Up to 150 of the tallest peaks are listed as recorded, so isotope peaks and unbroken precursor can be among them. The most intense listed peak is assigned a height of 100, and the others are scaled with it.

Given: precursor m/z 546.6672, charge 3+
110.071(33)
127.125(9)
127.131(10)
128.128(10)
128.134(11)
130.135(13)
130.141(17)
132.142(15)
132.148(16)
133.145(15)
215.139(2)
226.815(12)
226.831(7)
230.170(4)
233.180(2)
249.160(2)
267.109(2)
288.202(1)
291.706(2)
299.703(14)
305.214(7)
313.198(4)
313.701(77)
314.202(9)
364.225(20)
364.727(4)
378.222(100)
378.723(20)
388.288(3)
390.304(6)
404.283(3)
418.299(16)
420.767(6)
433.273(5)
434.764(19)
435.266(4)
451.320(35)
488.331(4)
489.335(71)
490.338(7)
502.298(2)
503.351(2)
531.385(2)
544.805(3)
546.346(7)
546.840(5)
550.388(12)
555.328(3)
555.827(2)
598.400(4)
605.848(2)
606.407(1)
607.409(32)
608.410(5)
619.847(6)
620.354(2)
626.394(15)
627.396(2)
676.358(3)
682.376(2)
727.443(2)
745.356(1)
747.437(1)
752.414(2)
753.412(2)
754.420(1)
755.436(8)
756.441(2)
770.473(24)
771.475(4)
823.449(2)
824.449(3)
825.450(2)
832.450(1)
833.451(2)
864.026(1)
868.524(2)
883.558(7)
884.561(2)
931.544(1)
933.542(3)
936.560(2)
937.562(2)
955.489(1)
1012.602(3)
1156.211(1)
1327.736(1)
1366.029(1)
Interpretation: (tmtpro)-IAHELYGVK(tmtpro)
Certainty: 0.99
PTMs: a TMTpro tag on the N-terminus and a TMTpro tag on K9 | Elemental formula: C64[13C]14H126N14[15N]4O19 | Intensity explained: 80% | Cleavages seen: 8 of 8 | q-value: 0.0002 | Protein: Serine acetyltransferase (cysE, Q6MIN7) | Residues: 40-48 | Precursor neutral mass: 1636.980 Da
Interpreted peaks:
378.222: b4++
313.701: b3++
489.335: b2
451.320: y1
110.071: Imm-H
607.409: y3
770.473: y4
378.723: b4++ isotope
434.764: b5++
130.141: reporter ion
132.148: reporter ion
418.299: b1
133.145: reporter ion
626.394: b3
132.142: reporter ion
130.135: reporter ion
550.388: y2
128.134: reporter ion
127.131: reporter ion
128.128: reporter ion
127.125: reporter ion
314.202: b3++ isotope
755.436: b4
490.338: b2 isotope
305.214: cleaved tag
883.558: y5
390.304: a1
608.410: y3 isotope
771.475: y4 isotope
598.400: a3
435.266: b5++ isotope
544.805: b7++
1012.602: y6
267.109: internal HE
727.443: a4
756.441: b4 isotope
868.524: b5
627.396: b3 isotope
884.561: y5 isotope

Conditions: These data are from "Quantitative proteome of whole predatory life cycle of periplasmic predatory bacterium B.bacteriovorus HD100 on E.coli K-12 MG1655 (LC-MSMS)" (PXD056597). Sampled organism(s): Bdellovibrio bacteriovorus HD100. The sample: strain: HD100 and K-12 MG1655; material: cell pellet; genotype: wild type; medium: Ca/HEPES buffer. Proteins were proteolysed with trypsin. Run on Orbitrap Fusion Lumos.